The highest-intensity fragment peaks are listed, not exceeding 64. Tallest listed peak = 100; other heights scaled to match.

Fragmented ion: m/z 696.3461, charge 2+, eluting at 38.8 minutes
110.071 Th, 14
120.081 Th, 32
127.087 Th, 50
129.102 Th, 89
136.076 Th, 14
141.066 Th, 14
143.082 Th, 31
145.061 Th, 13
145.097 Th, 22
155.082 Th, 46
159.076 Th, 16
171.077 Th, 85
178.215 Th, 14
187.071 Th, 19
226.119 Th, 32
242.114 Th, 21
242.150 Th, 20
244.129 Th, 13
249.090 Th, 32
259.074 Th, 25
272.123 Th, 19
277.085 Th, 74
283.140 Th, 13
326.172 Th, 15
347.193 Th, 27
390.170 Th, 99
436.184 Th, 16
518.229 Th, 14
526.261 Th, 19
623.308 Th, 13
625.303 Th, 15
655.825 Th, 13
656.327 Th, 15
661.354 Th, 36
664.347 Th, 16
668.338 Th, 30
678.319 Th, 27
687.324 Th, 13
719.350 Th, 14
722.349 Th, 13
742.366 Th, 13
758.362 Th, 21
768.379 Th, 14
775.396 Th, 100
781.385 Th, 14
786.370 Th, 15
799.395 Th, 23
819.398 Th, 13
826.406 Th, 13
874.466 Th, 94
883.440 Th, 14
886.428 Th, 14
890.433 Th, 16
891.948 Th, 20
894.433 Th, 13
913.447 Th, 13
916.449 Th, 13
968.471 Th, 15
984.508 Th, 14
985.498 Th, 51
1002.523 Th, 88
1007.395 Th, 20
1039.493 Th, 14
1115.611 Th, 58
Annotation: y3 at 347.193, y7 at 661.354, y8 at 775.396, y9 at 874.466, y10 at 1002.523, y11 at 1115.611, b2 at 277.085, b3 at 390.170, b4 at 518.229, y1-H2O at 129.102, y8-NH3 at 758.362, y10-H2O at 984.508, y10-NH3 at 985.498, b2-H2O at 259.074, b3-CH4SO at 326.172, b8-CH4SO at 781.385, a2 at 249.090, p-CH4SO²⁺ at 664.347, GT-H2O internal at 141.066, GT internal at 159.076, IQ internal at 242.150
Peptide call: M(+15.99)EIQVNGGTVAEK (0.99)
Elemental formula: C57H98N16O22S; Mass error: +1.0 ppm; Bonds covered: 6 of 12; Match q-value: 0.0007; Protein match: Large ribosomal subunit protein uL3 (RPL3, P39023); Species: Homo sapiens; Residues the ladder does not order: M1-E2, G7-V10, A11-K13

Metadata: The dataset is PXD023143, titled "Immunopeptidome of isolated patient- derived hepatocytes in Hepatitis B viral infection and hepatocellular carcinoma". Species: Homo sapiens. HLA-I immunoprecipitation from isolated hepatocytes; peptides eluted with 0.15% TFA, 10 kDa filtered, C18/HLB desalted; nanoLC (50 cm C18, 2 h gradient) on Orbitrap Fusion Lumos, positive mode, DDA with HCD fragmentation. Experimental condition: extract: HLA-I bound peptides (immunoprecipitation). The peptides were not produced by a protease digestion step. MS2 spectra: HCD, acquired on Orbitrap Fusion Lumos.